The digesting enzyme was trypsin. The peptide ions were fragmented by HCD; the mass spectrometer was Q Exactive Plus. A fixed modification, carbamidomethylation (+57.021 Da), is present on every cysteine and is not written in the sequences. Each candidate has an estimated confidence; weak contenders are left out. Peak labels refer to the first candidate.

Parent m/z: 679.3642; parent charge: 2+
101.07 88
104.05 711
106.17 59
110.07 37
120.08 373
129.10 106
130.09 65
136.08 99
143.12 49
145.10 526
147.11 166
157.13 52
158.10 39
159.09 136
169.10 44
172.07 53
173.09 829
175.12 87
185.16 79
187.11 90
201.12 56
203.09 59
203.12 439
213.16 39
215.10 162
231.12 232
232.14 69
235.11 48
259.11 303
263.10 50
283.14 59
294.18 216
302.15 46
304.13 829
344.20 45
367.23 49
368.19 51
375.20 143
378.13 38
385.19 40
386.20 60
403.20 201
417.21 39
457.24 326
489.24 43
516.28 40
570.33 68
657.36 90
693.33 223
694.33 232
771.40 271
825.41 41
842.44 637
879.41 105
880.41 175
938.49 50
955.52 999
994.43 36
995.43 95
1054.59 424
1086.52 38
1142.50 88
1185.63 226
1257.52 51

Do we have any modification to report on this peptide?
No modifications to list.

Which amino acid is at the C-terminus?
Lysine (K)

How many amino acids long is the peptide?
It has 12 residues.

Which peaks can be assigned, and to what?
* 147.11 = y1
* 294.18 = y2
* 457.24 = y3
* 570.33 = y4
* 657.36 = y5
* 771.40 = y6
* 386.20 = y6^2+
* 842.44 = y7
* 955.52 = y8
* 1054.59 = y9
* 1185.63 = y10
* 173.09 = b2
* 304.13 = b3
* 403.20 = b4
* 516.28 = b5
* 129.10 = y1-18
* 130.09 = y1-17
* 825.41 = y7-17
* 938.49 = y8-17
* 385.19 = b4-18
* 145.10 = a2
* 375.20 = a4
* 185.16 = VL-28 internal
* 201.12 = SL internal
* 203.09 = AM internal
* 203.12 = MV-28 internal
* 213.16 = VL internal
* 231.12 = MV internal
* 302.15 = AMV internal
* 344.20 = MVL internal
* 104.05 = imm M
* 120.08 = imm F
* 136.08 = imm Y

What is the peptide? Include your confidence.
TAMVLANSLYFK (prob. 0.99)

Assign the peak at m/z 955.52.
mz=955.52; ion=y8; description=the last 8 residues (LANSLYFK), charge 1+

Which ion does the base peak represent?
mz=955.52; ion=y8; description=the last 8 residues (LANSLYFK), charge 1+